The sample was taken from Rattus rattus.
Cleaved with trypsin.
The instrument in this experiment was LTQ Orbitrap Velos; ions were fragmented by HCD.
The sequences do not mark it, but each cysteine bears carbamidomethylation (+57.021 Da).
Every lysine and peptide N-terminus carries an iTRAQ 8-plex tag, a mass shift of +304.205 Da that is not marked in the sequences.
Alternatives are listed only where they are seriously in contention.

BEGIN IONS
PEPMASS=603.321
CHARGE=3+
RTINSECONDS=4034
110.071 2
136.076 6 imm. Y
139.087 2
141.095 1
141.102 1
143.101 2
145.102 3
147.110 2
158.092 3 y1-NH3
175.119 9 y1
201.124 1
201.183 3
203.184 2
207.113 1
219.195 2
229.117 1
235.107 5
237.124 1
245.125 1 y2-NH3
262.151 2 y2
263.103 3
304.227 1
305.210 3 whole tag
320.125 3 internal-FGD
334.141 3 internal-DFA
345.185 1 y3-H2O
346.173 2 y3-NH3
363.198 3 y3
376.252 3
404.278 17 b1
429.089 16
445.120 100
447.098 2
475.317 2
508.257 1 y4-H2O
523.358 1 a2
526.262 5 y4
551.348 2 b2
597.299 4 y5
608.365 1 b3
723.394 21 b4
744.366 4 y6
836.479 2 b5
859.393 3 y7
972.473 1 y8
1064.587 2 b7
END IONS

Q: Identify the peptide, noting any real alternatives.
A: {"VFGDILDFAYTSR": "99%"}

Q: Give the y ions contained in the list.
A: y1, y2, y3, y4, y5, y6, y7 and y8.

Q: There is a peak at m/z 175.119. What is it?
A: Peak at m/z 175.119, assigned y1: the last residue (R), charge 1+.

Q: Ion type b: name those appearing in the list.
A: b1, b2, b3, b4, b5 and b7.